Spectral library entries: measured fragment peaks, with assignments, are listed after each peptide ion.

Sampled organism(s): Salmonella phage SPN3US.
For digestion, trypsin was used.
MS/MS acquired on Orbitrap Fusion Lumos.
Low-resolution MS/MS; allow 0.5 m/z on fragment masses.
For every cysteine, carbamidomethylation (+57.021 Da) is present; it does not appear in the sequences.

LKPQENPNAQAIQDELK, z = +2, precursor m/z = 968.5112
115.1 211
129.1 999 y1-H2O
130.1 174
147.1 294 y1
175.2 164
198.1 207
212.1 161
226.1 872
227.1 216
242.2 246 b2
254.1 130
258.2 149
260.2 386 y2
262.2 399
311.2 110 a3
355.1 534
356.2 178
358.1 106
371.2 209 y3-H2O
372.2 165
373.2 163
375.2 135
382.2 145
411.2 107
424.1 167
441.3 132
442.3 305
452.2 177
469.2 561
470.2 306
482.3 120
489.1 122
504.2 291 y4
505.3 129 y4 isotope
566.3 123
579.4 136 b5-NH3
580.3 145
595.3 153
596.3 132
597.3 165
614.3 186
615.3 163
620.2 119
632.2 349 y5
633.3 138 y5 isotope
710.4 180 b6
724.5 125
745.6 171 y6
746.5 159
816.3 285 y7
817.4 339
838.5 139
839.6 195
847.7 177
848.3 587 y15++
879.7 128
903.5 129 b8-H2O
912.4 122
945.5 116
951.4 122
960.5 130
1016.4 198
1226.5 300 y11
1227.5 506
Match probability: 99%

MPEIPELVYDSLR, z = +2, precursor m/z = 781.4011
104.2 83
110.1 135
120.2 276
129.1 180
130.1 104
136.1 257 imm(Y)
147.1 119
169.1 87
171.2 85
173.2 216
175.2 206 y1
183.2 121
185.2 150
187.2 97
197.2 171
199.2 158
200.2 106
201.2 315 a2
215.2 256
223.2 102
225.2 113
227.1 321
228.2 120
229.2 214 b2
235.2 98
242.3 92
243.2 87
244.2 84
249.2 97
251.2 98
284.2 89
310.2 87
312.2 108
314.2 95
340.2 320 b3-H2O
341.2 109
343.2 93
357.2 95
358.2 647 b3
375.2 128 y3
443.3 237 a4
461.2 100
463.3 91
471.3 219 b4
477.2 96
540.3 101 a5
546.3 136 y9++
574.3 153
639.4 87
653.4 85 y5
668.4 88
716.1 108 y12++
717.3 91
753.4 100
763.4 156
764.4 88
772.5 96 parent-H2O++
865.5 94 y7
872.6 92
942.4 95
987.5 119
1091.5 999 y9
1092.5 258 y9 isotope
1134.5 98
Match probability: 99%